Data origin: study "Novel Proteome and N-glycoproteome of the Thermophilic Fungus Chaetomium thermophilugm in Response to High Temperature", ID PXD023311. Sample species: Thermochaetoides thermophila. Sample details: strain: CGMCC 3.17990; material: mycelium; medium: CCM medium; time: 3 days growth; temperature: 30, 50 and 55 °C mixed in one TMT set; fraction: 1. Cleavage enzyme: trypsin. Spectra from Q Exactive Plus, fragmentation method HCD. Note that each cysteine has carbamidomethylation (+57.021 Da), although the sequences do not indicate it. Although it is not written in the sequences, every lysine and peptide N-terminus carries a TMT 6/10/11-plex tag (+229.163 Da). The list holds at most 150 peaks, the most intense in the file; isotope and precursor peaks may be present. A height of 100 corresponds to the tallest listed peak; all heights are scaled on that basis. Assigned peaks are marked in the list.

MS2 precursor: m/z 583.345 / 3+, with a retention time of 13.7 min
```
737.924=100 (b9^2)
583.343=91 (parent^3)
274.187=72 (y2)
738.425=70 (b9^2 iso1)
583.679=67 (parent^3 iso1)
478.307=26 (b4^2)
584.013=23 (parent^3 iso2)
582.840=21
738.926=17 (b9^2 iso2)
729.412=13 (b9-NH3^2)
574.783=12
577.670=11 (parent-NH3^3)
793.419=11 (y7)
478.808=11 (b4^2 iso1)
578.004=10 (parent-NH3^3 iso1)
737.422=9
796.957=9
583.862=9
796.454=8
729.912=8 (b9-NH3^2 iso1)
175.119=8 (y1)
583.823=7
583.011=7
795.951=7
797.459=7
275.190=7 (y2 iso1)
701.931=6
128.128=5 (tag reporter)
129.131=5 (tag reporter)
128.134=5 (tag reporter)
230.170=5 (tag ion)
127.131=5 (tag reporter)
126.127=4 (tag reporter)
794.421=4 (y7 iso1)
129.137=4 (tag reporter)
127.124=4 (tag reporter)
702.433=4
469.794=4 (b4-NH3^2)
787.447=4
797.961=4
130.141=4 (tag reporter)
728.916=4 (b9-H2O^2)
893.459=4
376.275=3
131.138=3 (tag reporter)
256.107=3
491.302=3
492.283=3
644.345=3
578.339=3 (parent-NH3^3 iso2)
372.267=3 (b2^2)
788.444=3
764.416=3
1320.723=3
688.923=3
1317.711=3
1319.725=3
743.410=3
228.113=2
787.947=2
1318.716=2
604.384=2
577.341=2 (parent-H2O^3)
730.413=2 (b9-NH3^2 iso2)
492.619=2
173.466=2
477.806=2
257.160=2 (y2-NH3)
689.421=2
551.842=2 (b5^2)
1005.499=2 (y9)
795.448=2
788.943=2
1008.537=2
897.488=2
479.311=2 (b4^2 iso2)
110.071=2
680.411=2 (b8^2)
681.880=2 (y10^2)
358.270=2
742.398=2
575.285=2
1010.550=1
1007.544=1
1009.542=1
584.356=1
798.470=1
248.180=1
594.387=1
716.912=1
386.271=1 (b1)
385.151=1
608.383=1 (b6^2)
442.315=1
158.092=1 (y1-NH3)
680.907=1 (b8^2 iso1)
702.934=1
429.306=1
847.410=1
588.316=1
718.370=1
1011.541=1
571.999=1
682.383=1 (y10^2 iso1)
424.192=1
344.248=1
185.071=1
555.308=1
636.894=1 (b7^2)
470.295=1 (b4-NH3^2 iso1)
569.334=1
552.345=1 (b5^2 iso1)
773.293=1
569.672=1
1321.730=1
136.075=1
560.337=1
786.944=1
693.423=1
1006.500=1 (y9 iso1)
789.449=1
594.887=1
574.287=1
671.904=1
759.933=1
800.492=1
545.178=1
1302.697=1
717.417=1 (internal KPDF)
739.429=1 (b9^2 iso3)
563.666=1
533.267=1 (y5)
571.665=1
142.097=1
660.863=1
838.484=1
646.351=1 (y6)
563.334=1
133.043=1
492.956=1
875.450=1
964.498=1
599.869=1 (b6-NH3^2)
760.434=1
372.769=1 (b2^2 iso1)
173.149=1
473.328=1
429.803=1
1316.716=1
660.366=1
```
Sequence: RKPDFIGSDVR
Probability correct: 99%
Mods: only the fixed ones; Elemental formula: C72[13C]8H132N20[15N]2O21; Theoretical neutral mass: 1747.0146 Da; Explained intensity: 73%; Bonds covered: 9 of 10; Protein match: mitochondrial processing peptidase (CTHT_0055060, G0SBW8); Residues: 299-309; Taxon: Chaetomium thermophilum